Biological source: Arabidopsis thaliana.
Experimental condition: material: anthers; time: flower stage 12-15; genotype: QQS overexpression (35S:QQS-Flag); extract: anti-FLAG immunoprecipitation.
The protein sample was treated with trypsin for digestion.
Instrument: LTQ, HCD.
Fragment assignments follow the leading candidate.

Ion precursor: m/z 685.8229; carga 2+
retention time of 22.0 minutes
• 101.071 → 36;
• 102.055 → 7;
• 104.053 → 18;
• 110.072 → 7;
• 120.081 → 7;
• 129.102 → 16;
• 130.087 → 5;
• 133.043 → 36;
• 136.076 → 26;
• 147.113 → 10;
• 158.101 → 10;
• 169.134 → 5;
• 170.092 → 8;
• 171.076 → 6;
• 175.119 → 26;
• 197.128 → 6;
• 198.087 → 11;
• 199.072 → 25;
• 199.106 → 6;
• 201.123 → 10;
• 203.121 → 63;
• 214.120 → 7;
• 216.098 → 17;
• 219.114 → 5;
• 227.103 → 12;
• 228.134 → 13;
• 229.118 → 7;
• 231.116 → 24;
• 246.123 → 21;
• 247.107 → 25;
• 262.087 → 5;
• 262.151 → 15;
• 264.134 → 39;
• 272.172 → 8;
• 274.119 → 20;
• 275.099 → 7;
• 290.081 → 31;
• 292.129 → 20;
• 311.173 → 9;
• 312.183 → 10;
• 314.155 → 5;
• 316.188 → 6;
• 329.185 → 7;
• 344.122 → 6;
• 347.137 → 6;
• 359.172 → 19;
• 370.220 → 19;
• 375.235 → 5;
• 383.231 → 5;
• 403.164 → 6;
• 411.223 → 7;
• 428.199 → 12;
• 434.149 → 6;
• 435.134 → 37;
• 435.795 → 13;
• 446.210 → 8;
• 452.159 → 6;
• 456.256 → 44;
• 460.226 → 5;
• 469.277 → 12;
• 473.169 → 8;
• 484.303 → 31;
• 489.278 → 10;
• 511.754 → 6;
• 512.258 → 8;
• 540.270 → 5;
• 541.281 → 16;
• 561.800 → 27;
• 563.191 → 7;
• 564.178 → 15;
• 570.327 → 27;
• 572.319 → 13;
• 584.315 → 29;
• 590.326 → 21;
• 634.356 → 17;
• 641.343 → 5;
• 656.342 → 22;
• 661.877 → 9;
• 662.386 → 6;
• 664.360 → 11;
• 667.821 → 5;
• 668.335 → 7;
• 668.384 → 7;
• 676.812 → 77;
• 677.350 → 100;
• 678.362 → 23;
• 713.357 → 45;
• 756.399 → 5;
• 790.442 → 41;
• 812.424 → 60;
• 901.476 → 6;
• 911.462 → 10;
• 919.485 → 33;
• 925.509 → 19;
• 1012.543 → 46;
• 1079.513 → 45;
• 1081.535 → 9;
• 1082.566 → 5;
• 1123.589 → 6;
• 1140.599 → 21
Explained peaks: 175.119 = y(1) +R, 262.151 = y(2) +S, 375.235 = y(3) +L, 489.278 = y(4) +N, 590.326 = y(5) +T, 790.442 = y(7) +LS, 919.485 = y(8) +E, 1079.513 = y(9) +C(+57.02), 292.129 = b(2) +QY, 452.159 = b(3) +C(+57.02), 572.319 = y(5)-H2O, 901.476 = y(8)-H2O, 274.119 = b(2)-H2O, 275.099 = b(2)-NH3, 434.149 = b(3)-H2O, 435.134 = b(3)-NH3, 563.191 = b(4)-H2O, 564.178 = b(4)-NH3, 101.071 = a(1), 264.134 = a(2), 676.812 = precursor-H2O²⁺, 403.164 = internal C(+57.02)EL, 102.055 = E immonium, 133.043 = C(cam) immonium, 136.076 = Y immonium
Sequence: QYC(+57.02)ELSTNLSR (firm, 99%)
Calculated mass: 1369.6296 Da | Precursor error: +1.2 ppm | Share of listed intensity explained: 32% | Bonds covered: 8 of 10 | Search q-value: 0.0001 | Protein match: Vesicle transport v-SNARE 12 (VTI12, Q9SEL5) | Location: 11-21